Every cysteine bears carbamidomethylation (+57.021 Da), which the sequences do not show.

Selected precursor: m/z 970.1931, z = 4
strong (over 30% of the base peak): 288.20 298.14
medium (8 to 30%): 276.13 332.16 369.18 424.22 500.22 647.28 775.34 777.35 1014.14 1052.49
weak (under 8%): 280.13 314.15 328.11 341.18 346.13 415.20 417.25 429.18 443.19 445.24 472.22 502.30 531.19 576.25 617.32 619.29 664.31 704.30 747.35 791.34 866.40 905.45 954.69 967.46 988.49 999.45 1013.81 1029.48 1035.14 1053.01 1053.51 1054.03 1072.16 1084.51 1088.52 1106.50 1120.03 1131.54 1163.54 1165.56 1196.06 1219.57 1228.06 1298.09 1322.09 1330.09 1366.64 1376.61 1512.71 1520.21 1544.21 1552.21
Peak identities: 276.13: int FQ; 280.13: b3-H2O; 288.20: y2; 298.14: b3; 314.15: int PSF-H2O; 332.16: int PSF; 341.18: a4; 369.18: b4; 429.18: int PEAM; 445.24: int PSFL; 472.22: a5; 500.22: b5; 502.30: y4; 576.25: int PEAMF; 617.32: y5; 619.29: a6; 647.28: b6; 704.30: int PEAMFQ; 747.35: a7; 775.34: b7; 777.35: y6; 866.40: y14^2+; 905.45: y7; 967.46: y16-CH4SO^2+; 988.49: y8-CH4SO; 999.45: y16^2+; 1035.14: y27^3+; 1052.49: y8; 1084.51: y18^2+; 1106.50: b10; 1120.03: y19^2+; 1131.54: y20-CH4SO^2+; 1163.54: y20^2+; 1165.56: y9; 1196.06: y21-CH4SO^2+; 1219.57: b11; 1228.06: y21^2+; 1298.09: y23-CH4SO^2+; 1330.09: y23^2+; 1366.64: y11; 1520.21: y27-CH4SO^2+; 1552.21: y27^2+
Top hit: APEAMFQPSFLGM(+15.99)ESAGIHETTYNSIM(+15.99)KCDVDIR, 99%
Mods: oxidation on M13 and oxidation on M27
Formula: C166H257N43O56S4
Monoisotopic mass: 3876.7467 Da
Intensity explained: 79%
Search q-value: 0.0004
Protein: Actin (Q9NC39)
Measured neutral mass: 3876.743 Da
Residues the ladder does not order: A1-E3, P8-F10, G12-M13, G17-I18, H19-E20, T21-Y23, N24-S25, V31-D32, I33-R34

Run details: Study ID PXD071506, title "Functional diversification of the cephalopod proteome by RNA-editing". The study's record names Homo sapiens and Doryteuthis pealeii. Digest: trypsin. Run on Orbitrap Exploris 480, fragmented with HCD.